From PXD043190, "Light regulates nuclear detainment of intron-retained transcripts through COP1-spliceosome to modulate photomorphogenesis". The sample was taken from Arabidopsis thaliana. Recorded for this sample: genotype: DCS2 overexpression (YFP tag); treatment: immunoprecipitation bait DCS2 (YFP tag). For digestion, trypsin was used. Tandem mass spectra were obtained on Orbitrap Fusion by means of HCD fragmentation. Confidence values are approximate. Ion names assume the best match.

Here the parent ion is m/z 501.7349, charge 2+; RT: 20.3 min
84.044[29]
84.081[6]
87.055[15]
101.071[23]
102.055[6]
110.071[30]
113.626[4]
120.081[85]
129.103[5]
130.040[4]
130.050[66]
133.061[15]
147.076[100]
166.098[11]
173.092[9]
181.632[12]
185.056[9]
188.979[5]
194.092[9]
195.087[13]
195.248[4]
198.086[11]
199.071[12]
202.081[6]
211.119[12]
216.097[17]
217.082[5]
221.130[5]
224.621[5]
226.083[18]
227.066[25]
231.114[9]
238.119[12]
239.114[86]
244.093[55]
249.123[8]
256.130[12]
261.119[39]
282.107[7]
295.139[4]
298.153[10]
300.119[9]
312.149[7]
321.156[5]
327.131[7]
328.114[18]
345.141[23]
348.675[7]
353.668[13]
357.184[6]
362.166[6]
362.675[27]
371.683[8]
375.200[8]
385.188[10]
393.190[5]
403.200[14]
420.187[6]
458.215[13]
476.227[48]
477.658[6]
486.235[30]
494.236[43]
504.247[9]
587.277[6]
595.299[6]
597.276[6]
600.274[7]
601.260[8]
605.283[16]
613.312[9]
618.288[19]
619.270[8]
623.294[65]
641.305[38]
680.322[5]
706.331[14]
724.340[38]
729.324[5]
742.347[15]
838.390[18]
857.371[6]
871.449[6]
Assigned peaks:
* 147.076 = y1
* 261.119 = y2
* 362.166 = y3
* 239.114 = b2
* 393.190 = b4
* 494.236 = b5
* 641.305 = b6
* 321.156 = b6++
* 742.347 = b7
* 371.683 = b7++
* 130.050 = y1-NH3
* 244.093 = y2-NH3
* 345.141 = y3-NH3
* 476.227 = b5-H2O
* 623.294 = b6-H2O
* 312.149 = b6-H2O++
* 724.340 = b7-H2O
* 362.675 = b7-H2O++
* 838.390 = b8-H2O
* 420.187 = b8-NH3++
* 211.119 = a2
* 613.312 = a6
* 198.086 = internal TN-H2O
* 216.097 = internal TN
* 221.130 = internal TF-CO
* 231.114 = internal TF-H2O
* 238.119 = internal TPG-H2O
* 249.123 = internal TF
* 256.130 = internal TPG
* 403.200 = internal PGTF
* 504.247 = internal PGTFT
* 618.288 = internal PGTFTN
* 84.044 = immonium Q-NH3
* 87.055 = immonium N
* 101.071 = immonium Q
* 110.071 = immonium H
* 120.081 = immonium F
Putative peptide: HTPGTFTNQ (confident, 99%)
Modifications: none | Monoisotopic mass: 1001.4567 Da | Matched intensity: 70% | Cleavages seen: 6 of 8 | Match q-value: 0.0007 | Cleavage: one end was not made by the enzyme | Order not shown by the fragments: H1-T2, P3-G4